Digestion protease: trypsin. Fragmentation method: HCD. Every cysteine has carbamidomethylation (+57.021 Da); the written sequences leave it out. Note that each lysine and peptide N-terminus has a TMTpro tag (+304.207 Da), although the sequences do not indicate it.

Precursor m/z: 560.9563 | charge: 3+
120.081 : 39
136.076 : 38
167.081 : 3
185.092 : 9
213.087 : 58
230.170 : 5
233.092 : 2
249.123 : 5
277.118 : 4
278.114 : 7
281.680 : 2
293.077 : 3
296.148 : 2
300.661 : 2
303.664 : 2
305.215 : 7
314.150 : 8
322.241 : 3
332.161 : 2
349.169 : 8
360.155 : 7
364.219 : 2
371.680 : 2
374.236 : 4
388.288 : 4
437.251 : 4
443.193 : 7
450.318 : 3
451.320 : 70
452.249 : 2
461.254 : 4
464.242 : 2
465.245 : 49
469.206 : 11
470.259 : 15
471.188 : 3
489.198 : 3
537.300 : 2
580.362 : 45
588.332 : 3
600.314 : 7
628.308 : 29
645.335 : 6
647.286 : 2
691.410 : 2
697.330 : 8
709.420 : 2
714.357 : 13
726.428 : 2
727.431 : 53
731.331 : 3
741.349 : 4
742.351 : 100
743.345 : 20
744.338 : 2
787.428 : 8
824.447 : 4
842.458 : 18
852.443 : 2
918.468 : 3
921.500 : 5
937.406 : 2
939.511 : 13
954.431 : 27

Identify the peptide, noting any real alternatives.
CYNPDFEK
Posterior probability: 99%

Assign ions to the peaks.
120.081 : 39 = imm F
136.076 : 38 = imm Y
167.081 : 3 = ?
185.092 : 9 = internal-PD-CO
213.087 : 58 = internal-PD
230.170 : 5 = ?
233.092 : 2 = ?
249.123 : 5 = internal-FE-CO
277.118 : 4 = internal-FE
278.114 : 7 = internal-YN
281.680 : 2 = y2-H2O++
293.077 : 3 = ?
296.148 : 2 = ?
300.661 : 2 = ?
303.664 : 2 = ?
305.215 : 7 = tag ion
314.150 : 8 = ?
322.241 : 3 = ?
332.161 : 2 = ?
349.169 : 8 = ?
360.155 : 7 = internal-PDF
364.219 : 2 = y3++
371.680 : 2 = ?
374.236 : 4 = ?
388.288 : 4 = ?
437.251 : 4 = a1
443.193 : 7 = ?
450.318 : 3 = ?
451.320 : 70 = y1
452.249 : 2 = ?
461.254 : 4 = y5-H2O++
464.242 : 2 = ?
465.245 : 49 = b1
469.206 : 11 = ?
470.259 : 15 = y5++
471.188 : 3 = ?
489.198 : 3 = internal-PDFE
537.300 : 2 = ?
580.362 : 45 = y2
588.332 : 3 = ?
600.314 : 7 = a2
628.308 : 29 = b2
645.335 : 6 = ?
647.286 : 2 = ?
691.410 : 2 = ?
697.330 : 8 = ?
709.420 : 2 = y3-H2O
714.357 : 13 = a3
726.428 : 2 = ?
727.431 : 53 = y3
731.331 : 3 = ?
741.349 : 4 = ?
742.351 : 100 = b3
743.345 : 20 = ?
744.338 : 2 = ?
787.428 : 8 = ?
824.447 : 4 = y4-H2O
842.458 : 18 = y4
852.443 : 2 = ?
918.468 : 3 = ?
921.500 : 5 = y5-H2O
937.406 : 2 = b5-NH3
939.511 : 13 = y5
954.431 : 27 = b5

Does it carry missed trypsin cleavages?
None present.

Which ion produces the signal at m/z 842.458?
At m/z 842.458 the ion is y4, which denotes the last 4 residues (DFEK), charge 1+.

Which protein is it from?
Glutathione S-transferase Mu 1 (Gstm1, P10649), residues 115 to 122 (shared; other genes: 1).